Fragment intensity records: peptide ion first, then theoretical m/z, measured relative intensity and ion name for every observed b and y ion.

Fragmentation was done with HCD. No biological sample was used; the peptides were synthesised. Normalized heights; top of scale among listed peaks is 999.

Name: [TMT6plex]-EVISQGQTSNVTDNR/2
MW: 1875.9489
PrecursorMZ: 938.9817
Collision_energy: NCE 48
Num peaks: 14
175.1190 210 y1+
289.1619 669 y2+
359.2128 999 b1+
404.1888 30 y3+
458.2812 460 b2+
505.2365 20 y4+
571.3653 200 b3+
604.3049 10 y5+
658.3973 70 b4+
718.3478 10 y6+
786.4559 30 b5+
805.3799 10 y7+
843.4774 30 b6+
971.5359 10 b7+

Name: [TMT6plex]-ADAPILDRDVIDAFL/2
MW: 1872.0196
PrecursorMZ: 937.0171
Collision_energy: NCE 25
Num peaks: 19
279.1703 40 y2+
301.2073 50 b1+
416.2343 509 b2+
487.2714 150 b3+
541.3138 30 b8++
598.8273 150 b9++
648.3615 30 b10++
697.4082 40 b5+
704.9035 80 b11++
762.4170 999 b12++
797.9355 200 b13++
810.4922 30 b6+
871.4697 300 b14++
925.5192 170 b7+
948.5149 140 y8+
1386.7627 60 y12+
1408.7998 10 b11+
1457.7998 110 y13+
1572.8268 20 y14+

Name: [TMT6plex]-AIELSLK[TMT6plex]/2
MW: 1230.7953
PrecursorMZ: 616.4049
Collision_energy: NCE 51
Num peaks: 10
301.2073 999 b1+
376.2757 240 y1+
414.2914 380 b2+
489.3598 80 y2+
543.3340 549 b3+
576.3918 90 y3+
656.4180 110 b4+
689.4759 30 y4+
743.4501 40 b5+
818.5185 10 y5+

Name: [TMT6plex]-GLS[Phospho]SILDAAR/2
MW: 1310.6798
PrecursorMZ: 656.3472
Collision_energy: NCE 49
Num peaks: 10
175.1190 939 y1+
246.1561 90 y2+
287.1917 400 b1+
317.1932 999 y3+
400.2757 180 b2+
432.2201 80 y4+
545.3042 50 y5+
658.3882 30 y6+
745.4203 40 y7+
767.3902 10 b5+

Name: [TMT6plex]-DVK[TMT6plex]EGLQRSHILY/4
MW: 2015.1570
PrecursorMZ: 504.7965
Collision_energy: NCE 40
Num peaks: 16
182.0812 155 y1+
295.1652 72 y2+
345.1971 51 b1+
401.2654 41 b3++
462.2820 113 b8+++
465.7867 62 b4++
491.2926 144 b9+++
494.2974 72 b5++
536.9789 999 b10+++
550.8394 41 b6++
574.6736 124 b11+++
612.3683 10 b12+++
614.8687 31 b7++
692.9193 10 b8++
736.4353 41 b9++
804.9647 82 b10++

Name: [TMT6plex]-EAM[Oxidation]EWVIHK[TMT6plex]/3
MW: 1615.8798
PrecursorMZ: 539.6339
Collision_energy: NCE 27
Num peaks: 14
257.1710 749 y2++
313.7130 472 y3++
363.2472 111 y4++
376.2757 472 y1+
456.2869 166 y5++
513.3347 999 y2+
577.2853 55 b3+
621.3129 111 b8++
626.4187 444 y3+
706.3279 333 b4+
725.4871 83 y4+
892.4072 166 b5+
991.4756 250 b6+
1104.5597 111 b7+

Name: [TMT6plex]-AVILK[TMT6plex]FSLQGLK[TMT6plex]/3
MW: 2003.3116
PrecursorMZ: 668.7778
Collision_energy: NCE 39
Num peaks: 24
301.2073 767 b1+
376.2757 777 y1+
400.2757 747 b2+
489.3598 222 y2+
492.3545 656 b5++
513.3598 706 b3+
546.3813 838 y3+
565.8887 434 b6++
609.4047 999 b7++
626.4438 293 b4+
665.9468 484 b8++
674.4398 696 y4+
689.9448 252 y8++
729.9761 525 b9++
746.4868 353 y9++
758.4868 383 b10++
787.5239 323 y5+
803.0288 404 y10++
815.0288 192 b11++
852.5630 383 y11++
874.5559 333 y6+
983.7018 50 b5+
1021.6243 282 y7+
1330.8862 30 b8+

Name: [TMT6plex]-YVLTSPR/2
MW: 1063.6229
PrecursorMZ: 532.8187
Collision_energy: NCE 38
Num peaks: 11
175.1190 799 y1+
272.1717 549 y2+
359.2037 200 y3+
393.2336 999 b1+
460.2514 225 y4+
492.3019 999 b2+
573.3355 375 y5+
605.3860 649 b3+
672.4039 475 y6+
706.4337 524 b4+
793.4657 475 b5+

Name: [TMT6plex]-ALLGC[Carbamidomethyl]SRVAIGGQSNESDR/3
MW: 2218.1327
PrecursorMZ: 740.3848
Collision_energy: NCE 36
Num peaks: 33
175.1190 999 y1+
290.1459 40 y2+
301.2073 340 b1+
377.1779 270 y3+
414.2914 280 b2+
494.2840 290 b7++
506.2205 40 y4+
527.3754 210 b3+
543.8182 40 b8++
579.3367 170 b9++
584.3969 130 b4+
635.8788 170 b10++
664.3895 90 b11++
692.9003 110 b12++
694.8475 30 y13++
707.2955 90 y6+
738.3635 100 y14++
744.4276 190 b5+
756.9296 220 b13++
800.4456 150 b14++
831.4596 80 b6+
846.8895 200 y16++
857.4670 240 b15++
892.3755 110 y8+
903.4316 210 y17++
921.9883 180 b16++
949.3970 559 y9+
959.9736 330 y18++
965.5043 80 b17++
1023.0178 689 b18++
1062.4811 220 y10+
1133.5182 290 y11+
1232.5865 210 y12+

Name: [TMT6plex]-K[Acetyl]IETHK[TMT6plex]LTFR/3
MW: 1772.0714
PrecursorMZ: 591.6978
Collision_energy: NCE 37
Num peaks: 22
175.1190 999 y1+
322.1874 190 y2+
372.2287 70 b4++
400.2757 849 b1+
423.2350 180 y3+
440.7581 160 b5++
447.2921 150 y5++
513.3598 290 b2+
515.8216 210 y6++
536.3191 240 y4+
566.3455 599 y7++
619.3871 420 b6++
630.8668 220 y8++
642.4024 509 b3+
675.9291 200 b7++
687.4088 569 y9++
726.4529 200 b8++
743.4501 340 b4+
799.9872 609 b9++
880.5090 90 b5+
893.5770 70 y5+
1260.7262 90 y8+

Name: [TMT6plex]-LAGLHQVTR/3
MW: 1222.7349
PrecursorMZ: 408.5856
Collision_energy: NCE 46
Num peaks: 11
175.1190 410 y1+
276.1666 130 y2+
320.6799 20 y5++
343.2543 569 b1+
375.2350 150 y3+
414.2914 679 b2+
425.2608 10 b6++
471.3128 999 b3+
503.2936 200 y4+
584.3969 130 b4+
640.3525 40 y5+

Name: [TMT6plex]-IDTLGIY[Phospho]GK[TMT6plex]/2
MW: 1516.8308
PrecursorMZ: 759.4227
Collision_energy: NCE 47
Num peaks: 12
343.2543 290 b1+
376.2757 270 y1+
433.2972 220 y2+
458.2812 999 b2+
559.3289 360 b3+
672.4130 120 b4+
676.3268 110 y3+
729.4344 310 b5+
789.4109 40 y4+
842.5185 50 b6+
846.4324 80 y5+
959.5165 20 y6+

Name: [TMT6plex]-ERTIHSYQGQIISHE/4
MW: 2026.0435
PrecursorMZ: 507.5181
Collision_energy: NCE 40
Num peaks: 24
148.0604 50 y1+
258.1606 40 b2++
285.1194 789 y2+
289.5064 110 b5+++
308.6844 60 b3++
318.5171 140 b6+++
359.2128 40 b1+
365.2265 110 b4++
372.1514 769 y3+
372.8715 50 b7+++
415.5577 30 b8+++
433.7559 749 b5++
434.5648 160 b9+++
477.2719 999 b6++
485.2354 420 y4+
515.3139 30 b2+
558.8036 649 b7++
598.3195 230 y5+
622.8329 370 b8++
651.3436 380 b9++
715.3729 220 b10++
729.4457 40 b4+
783.3995 50 y7+
866.5046 40 b5+

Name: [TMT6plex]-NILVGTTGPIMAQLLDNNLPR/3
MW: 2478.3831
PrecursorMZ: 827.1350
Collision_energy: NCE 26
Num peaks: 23
175.1190 87 y1+
272.1717 999 y2+
385.2558 130 y3+
457.2972 43 b2+
499.2987 87 y4+
570.3813 174 b3+
613.3416 174 y5+
669.4497 521 b4+
726.4711 87 b5+
728.3686 521 y6+
747.9085 87 y13++
841.4526 695 y7+
928.5665 304 b7+
954.5367 348 y8+
955.5118 130 y18++
985.5880 434 b8+
1082.5953 261 y9+
1153.6324 348 y10+
1195.7247 348 b10+
1284.6729 261 y11+
1326.7653 130 b11+
1397.8024 130 b12+
1494.8097 87 y13+